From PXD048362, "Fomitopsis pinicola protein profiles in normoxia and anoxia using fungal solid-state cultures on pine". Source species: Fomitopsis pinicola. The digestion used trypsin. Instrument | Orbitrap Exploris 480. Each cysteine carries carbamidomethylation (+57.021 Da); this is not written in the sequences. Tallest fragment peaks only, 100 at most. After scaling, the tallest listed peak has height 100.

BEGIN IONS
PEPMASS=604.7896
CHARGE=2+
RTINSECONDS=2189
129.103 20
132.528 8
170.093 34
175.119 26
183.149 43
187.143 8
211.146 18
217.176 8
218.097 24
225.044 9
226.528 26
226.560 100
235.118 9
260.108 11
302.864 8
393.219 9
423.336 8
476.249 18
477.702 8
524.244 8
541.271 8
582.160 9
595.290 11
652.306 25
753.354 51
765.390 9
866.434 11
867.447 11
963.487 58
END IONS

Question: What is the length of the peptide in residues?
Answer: 11 amino acid residues.

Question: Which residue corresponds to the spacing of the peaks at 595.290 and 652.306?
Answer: With a residue mass of 57.021, glycine (G) matches the gap of 57.016.

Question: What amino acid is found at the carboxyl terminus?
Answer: Arginine, symbol R.

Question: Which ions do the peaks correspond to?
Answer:
175.119,y1 +R
524.244,y4 +AYD
595.290,y5 +A
652.306,y6 +G
753.354,y7 +T
866.434,y8 +I
963.487,y9 +P
218.097,a2

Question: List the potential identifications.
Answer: NMPITGAAYDR 99%